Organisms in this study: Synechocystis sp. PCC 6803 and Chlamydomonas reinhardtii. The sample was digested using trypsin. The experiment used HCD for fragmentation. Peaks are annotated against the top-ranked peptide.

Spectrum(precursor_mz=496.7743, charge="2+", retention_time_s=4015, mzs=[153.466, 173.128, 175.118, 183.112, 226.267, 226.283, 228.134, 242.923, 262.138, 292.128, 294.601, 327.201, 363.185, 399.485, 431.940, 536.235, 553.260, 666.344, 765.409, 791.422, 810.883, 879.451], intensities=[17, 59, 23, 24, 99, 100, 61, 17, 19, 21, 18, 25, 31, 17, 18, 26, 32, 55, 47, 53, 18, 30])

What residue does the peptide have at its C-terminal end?
The residue is lysine (K).

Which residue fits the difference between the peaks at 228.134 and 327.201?
The distance between the peaks is 99.067, which fits the residue mass of valine (V), 99.068.

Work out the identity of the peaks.
262.138 [y2 +DK], 363.185 [y3 +T], 553.260 [y4 +W[Trp->Kynurenin]], 666.344 [y5 +L], 765.409 [y6 +V], 879.451 [y7 +N], 228.134 [b2 +LN], 327.201 [b3 +V], 536.235 [y4-NH3], 292.128 [int W[Trp->Kynurenin]T]

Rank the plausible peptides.
- LNVLW[Trp->Kynurenin]TDK (confidence 90%)

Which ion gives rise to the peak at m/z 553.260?
The signal at m/z 553.260 is annotated y4: the last 4 residues (WTDK), charge 1+.

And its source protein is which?
30S ribosomal protein 3, chloroplastic (CHLRE_02g083950v5, A8I8A3, Chlamydomonas reinhardtii), residues 205 to 212.

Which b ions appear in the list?
b2 and b3.

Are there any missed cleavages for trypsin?
Missed sites: 0.